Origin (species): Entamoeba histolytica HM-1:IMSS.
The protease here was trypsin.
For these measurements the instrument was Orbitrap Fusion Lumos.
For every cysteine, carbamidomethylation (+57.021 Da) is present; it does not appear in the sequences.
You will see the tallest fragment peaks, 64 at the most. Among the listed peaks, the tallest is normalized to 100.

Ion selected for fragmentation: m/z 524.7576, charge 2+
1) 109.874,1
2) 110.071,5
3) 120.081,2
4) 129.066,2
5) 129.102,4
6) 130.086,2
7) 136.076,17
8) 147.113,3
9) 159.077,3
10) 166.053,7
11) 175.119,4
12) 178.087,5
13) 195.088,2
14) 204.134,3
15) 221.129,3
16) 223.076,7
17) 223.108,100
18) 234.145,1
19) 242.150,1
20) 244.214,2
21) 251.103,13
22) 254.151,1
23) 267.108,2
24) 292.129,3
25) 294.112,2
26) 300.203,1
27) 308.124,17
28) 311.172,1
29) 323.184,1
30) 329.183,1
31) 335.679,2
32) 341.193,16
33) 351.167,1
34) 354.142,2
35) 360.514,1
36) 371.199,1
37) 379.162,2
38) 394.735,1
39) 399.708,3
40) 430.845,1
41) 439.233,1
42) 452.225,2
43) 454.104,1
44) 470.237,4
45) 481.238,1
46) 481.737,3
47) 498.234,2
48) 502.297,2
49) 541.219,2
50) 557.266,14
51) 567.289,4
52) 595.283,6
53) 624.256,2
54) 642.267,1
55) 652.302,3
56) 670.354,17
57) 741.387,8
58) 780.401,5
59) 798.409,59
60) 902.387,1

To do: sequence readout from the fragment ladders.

Precursor m/z 524.7576 at 2+ works out to 1047.501 Da neutral mass.

y fragments, read from the C-terminus, starting with one water and one proton (19.018):
y1 147.113: +128.095 = K
y2 204.134: +57.021 = G
y3 341.193: +137.059 = H
y4 470.237: +129.044 = E
y5 557.266: +87.029 = S
y6 670.354: +113.088 = L/I
y7 741.387: +71.033 = A
y8 798.409: +57.022 = G
From the last y ion up to MH+: 250.10 = a gap, perhaps S + Y

b ions in order from the N-terminus, measured from a proton (1.007):
b2 251.103: +250.096 = a gap, perhaps S + Y
b3 308.124: +57.021 = G
b4 379.162: +71.038 = A

The steps fix [250.096 Da]GALSEHGK, where a mass stands for residues that they leave open. L = Leu or Ile.

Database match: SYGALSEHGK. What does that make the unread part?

250.096 Da is SY, whose residues add up to 250.095.
Calculated mass 1047.499 Da; observed 1047.501 Da.

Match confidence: 0.99
Fragment annotation:
* 110.071 = imm. H
* 129.066 = internal-GA
* 129.102 = y1-H2O
* 130.086 = y1-NH3
* 136.076 = imm. Y
* 147.113 = y1
* 195.088 = internal-HG
* 204.134 = y2
* 223.108 = a2
* 242.150 = internal-GAL
* 251.103 = b2
* 267.108 = internal-EH
* 292.129 = internal-YGA
* 308.124 = b3
* 323.184 = y3-H2O
* 329.183 = internal-GALS
* 335.679 = y6++
* 341.193 = y3
* 351.167 = a4
* 354.142 = internal-SEH
* 371.199 = y7++
* 379.162 = b4
* 399.708 = y8++
* 452.225 = y4-H2O
* 470.237 = y4
* 481.238 = y9++
* 557.266 = y5
* 670.354 = y6
* 741.387 = y7
* 780.401 = y8-H2O
* 798.409 = y8